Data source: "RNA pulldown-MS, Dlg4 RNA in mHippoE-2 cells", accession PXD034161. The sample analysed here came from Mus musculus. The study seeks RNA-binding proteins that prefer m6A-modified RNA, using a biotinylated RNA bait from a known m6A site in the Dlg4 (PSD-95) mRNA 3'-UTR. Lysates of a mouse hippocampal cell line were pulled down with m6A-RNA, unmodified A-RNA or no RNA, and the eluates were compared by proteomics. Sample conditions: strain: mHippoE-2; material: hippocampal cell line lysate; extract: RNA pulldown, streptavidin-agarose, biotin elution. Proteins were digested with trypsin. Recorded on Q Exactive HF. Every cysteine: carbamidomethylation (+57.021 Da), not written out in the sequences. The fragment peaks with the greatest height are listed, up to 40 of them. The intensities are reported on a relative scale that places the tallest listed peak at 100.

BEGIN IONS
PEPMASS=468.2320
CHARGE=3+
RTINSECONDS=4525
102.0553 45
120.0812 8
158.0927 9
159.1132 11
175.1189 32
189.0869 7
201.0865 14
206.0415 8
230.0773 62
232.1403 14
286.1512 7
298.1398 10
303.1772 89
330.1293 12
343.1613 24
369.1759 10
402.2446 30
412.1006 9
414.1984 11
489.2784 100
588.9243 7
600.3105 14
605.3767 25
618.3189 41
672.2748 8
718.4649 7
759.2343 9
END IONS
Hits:
- DNLAEELESVAGR (prob. 99%)
Modifications: none | Molecular formula: C57H95N17O24 | Calculated monoisotopic mass: 1401.6736 Da | Precursor error: +0.4 ppm | Share of listed intensity explained: 81% | Bonds covered: 9 of 12 | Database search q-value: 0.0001 | Protein: Nestin (Nes, Q6P5H2) | Residues: 82-94
Ions assigned:
ion	m/z
y(5)	489.2784
y(3)	303.1772
b(2)	230.0773
immonium E	102.0553
y(6)	618.3189
y(1)	175.1189
y(4)	402.2446
b(3)	343.1613
y(2)	232.1403
y(6)-H2O	600.3105
internal-AE	201.0865
internal-AEE	330.1293
b(4)	414.1984
y(1)-NH3	158.0927
y(3)-NH3	286.1512